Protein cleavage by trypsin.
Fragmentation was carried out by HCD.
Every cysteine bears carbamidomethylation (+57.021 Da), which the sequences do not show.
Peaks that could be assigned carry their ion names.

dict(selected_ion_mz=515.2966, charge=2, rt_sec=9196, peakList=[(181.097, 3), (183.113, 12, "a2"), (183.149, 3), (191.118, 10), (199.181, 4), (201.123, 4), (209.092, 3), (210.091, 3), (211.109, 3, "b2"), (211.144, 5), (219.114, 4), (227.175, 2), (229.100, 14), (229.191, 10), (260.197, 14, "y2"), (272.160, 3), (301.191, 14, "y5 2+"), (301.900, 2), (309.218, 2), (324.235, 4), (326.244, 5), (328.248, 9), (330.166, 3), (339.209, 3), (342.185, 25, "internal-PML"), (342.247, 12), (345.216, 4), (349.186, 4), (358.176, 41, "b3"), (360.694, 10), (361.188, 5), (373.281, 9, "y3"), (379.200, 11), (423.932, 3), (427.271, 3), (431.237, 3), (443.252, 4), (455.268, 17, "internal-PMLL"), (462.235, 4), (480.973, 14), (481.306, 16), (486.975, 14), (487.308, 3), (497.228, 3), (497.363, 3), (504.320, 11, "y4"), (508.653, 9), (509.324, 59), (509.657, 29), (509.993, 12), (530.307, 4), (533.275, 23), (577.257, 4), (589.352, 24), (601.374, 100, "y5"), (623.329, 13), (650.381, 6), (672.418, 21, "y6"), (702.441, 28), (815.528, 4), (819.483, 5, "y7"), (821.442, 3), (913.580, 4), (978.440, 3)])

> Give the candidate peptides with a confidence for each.
* [Gln->pyro-Glu]-QVFAPMLLK [almost certain, 99%]

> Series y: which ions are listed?
y2, y3, y4, y5, y6 and y7.

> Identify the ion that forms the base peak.
m/z 601.374 = y5; the last 5 residues (PMLLK), charge 1+.

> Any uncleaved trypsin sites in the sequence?
Count: 0.